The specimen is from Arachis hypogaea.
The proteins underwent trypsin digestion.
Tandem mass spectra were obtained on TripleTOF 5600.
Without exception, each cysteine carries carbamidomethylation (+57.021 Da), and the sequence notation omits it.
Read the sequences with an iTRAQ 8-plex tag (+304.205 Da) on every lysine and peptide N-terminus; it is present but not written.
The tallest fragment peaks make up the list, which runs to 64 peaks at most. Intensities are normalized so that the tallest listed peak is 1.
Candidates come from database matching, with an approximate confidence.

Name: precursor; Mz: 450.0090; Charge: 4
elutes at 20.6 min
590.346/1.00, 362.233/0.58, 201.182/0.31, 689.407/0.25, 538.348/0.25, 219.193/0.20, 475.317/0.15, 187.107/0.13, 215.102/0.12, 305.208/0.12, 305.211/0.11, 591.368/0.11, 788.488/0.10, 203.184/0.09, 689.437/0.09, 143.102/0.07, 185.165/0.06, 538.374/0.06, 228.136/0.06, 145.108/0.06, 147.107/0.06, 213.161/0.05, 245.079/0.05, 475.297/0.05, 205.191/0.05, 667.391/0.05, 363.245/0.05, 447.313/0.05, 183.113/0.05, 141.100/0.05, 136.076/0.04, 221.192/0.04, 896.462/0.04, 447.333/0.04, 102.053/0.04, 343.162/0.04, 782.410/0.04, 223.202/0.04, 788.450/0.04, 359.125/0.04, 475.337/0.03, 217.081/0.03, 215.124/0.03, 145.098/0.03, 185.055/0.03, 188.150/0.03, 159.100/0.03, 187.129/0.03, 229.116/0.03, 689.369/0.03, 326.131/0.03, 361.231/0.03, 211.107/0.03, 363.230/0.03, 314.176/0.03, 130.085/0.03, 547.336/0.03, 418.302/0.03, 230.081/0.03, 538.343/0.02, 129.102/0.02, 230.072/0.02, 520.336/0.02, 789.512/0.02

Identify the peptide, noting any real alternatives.
1. GIDVVLNDESK | firm

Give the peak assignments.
[(185.17, "int. VL-CO"), (187.11, "int. DV-CO"), (213.16, "int. VL"), (215.10, "int. DV"), (217.08, "int. ES"), (228.14, "int. LN"), (229.12, "int. ID"), (305.21, "intact tag"), (343.16, "int. LND"), (362.23, "b1"), (475.32, "b2"), (520.34, "y2-H2O"), (538.35, "y2"), (590.35, "b3"), (667.39, "y3"), (689.41, "b4"), (782.41, "y4"), (788.49, "b5"), (896.46, "y5")]

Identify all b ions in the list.
b1, b2, b3, b4 and b5.

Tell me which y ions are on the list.
y2, y3, y4 and y5.

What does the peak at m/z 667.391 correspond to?
The peak at m/z 667.391 is the ion y3, which here means the last 3 residues (ESK), charge 1+.